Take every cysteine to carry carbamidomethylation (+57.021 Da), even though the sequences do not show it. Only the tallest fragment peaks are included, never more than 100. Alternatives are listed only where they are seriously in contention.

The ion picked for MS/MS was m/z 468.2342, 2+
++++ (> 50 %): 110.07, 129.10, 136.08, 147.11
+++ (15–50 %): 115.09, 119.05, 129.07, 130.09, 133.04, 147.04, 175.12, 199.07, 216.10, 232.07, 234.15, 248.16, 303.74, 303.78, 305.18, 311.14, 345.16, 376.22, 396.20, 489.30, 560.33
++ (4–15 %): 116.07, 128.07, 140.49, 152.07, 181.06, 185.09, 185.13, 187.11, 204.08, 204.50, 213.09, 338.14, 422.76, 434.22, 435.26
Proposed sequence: TNCALAASK
ID confidence: 99%
Close rivals: none in contention
Chemical formula: C37H66N12O14S | Theoretical neutral mass: 934.4542 Da | Explained intensity: 42% | Backbone bonds with an ion: 7 of 8 | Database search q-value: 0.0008
Peak annotations: 129.10: y1-H2O | 130.09: y1-NH3 | 133.04: immonium C(cam) | 147.11: y1 | 199.07: b2-NH3 | 216.10: b2 | 234.15: y2 | 305.18: y3 | 345.16: internal CAL | 376.22: y4 | 489.30: y5 | 560.33: y6

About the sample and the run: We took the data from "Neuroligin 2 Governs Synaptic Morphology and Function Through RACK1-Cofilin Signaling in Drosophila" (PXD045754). In terms of species, the sample is from Drosophila melanogaster. Conditions of this sample: extract: affinity pull-down. Digestion protease: trypsin. Acquired on Q Exactive with HCD.